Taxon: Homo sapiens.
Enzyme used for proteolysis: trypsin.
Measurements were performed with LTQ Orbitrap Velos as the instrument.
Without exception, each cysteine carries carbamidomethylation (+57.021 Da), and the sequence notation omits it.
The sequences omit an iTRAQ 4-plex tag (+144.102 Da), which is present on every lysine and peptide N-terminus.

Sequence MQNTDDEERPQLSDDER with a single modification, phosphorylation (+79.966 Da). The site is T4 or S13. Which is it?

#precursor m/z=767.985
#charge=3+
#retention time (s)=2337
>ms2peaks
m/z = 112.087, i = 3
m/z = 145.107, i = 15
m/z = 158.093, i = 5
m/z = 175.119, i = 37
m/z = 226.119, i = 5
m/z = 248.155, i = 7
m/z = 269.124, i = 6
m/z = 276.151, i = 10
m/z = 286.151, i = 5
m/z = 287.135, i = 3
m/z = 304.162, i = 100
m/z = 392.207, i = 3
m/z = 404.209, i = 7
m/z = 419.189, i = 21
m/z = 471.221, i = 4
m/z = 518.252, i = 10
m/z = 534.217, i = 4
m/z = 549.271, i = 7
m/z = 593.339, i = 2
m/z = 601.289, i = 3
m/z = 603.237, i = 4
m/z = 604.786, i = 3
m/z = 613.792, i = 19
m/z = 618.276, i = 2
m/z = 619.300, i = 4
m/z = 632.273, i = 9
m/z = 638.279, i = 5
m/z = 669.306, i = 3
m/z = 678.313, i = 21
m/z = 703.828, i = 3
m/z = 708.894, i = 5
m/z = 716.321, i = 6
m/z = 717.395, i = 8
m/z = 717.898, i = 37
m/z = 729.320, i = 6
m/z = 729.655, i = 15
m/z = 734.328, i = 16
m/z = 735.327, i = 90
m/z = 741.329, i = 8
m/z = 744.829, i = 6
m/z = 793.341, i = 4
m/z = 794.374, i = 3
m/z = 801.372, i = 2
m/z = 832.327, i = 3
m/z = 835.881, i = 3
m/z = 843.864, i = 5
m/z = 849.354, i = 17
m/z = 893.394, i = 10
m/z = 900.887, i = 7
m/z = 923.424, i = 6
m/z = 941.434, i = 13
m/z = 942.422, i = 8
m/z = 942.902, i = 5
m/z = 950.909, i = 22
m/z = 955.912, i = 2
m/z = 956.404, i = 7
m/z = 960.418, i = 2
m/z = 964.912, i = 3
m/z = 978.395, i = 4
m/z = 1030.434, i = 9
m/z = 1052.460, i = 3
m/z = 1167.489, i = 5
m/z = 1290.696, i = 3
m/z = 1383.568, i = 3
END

Modified at S13: MQNTDDEERPQLS(+79.97)DDER. Agreement with b9^2 at 632.273, b6 at 849.354 and b7 at 978.395 is found for S13 but not for T4.

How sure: almost certain
What each peak is: {"175.119": "y1", "304.162": "y2", "419.189": "y3", "534.217": "y4", "276.151": "b1", "404.209": "b2", "518.252": "b3", "619.300": "b4", "734.328": "b5", "849.354": "b6", "978.395": "b7", "632.273": "b9^2", "744.829": "b11^2", "801.372": "b12^2", "158.093": "y1-NH3", "286.151": "y2-H2O", "287.135": "y2-NH3", "603.237": "y5-H3PO4", "941.434": "y8-H3PO4", "471.221": "y8-H3PO4^2", "549.271": "y9-H3PO4^2", "613.792": "y10-H3PO4^2", "678.313": "y11-H3PO4^2", "793.341": "y13-H3PO4^2", "843.864": "y14-H3PO4^2", "900.887": "y15-H3PO4^2", "964.912": "y16-H3PO4^2", "601.289": "b4-H2O", "716.321": "b5-H2O", "832.327": "b6-NH3", "835.881": "b13-H3PO4^2", "893.394": "b14-H3PO4^2", "950.909": "b15-H3PO4^2", "248.155": "a1", "735.327": "precursor-H3PO4^3", "226.119": "PQ internal", "112.087": "Imm-R-NH3"}